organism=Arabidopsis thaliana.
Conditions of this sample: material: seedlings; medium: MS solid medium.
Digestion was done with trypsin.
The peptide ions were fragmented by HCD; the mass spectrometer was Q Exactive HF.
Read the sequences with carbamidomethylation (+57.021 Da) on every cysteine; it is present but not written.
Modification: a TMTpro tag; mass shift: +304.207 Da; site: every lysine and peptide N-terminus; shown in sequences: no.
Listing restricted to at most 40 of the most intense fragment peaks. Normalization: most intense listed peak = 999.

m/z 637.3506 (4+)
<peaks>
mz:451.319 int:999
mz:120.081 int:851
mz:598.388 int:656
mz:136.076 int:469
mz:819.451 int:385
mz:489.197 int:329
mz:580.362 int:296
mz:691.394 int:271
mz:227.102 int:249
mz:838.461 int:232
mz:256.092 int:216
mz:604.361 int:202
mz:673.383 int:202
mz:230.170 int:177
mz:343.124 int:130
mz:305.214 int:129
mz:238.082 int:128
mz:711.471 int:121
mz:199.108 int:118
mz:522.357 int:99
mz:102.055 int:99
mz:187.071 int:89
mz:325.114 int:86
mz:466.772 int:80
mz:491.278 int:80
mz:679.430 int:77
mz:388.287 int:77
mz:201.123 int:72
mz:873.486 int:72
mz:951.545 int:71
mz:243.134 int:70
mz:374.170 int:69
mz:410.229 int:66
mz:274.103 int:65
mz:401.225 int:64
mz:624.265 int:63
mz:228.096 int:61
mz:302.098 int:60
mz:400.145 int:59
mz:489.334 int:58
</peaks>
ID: EGLSFLETSALEATNVEK [0.90]
PTMs: only the fixed ones | Calculated monoisotopic mass: 2545.3772 Da | Error: -1.5 ppm | Explained intensity: 47% | Cleavages seen: 8 of 17 | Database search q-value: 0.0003
Annotation:
- 102.055: immonium E
- 120.081: immonium F
- 201.123: int. LS
- 243.134: int. LE
- 305.214: intact tag
- 451.319: y1
- 491.278: b2
- 580.362: y2
- 604.361: b3
- 673.383: b4-H2O
- 679.430: y3
- 691.394: b4
- 838.461: b5
- 951.545: b6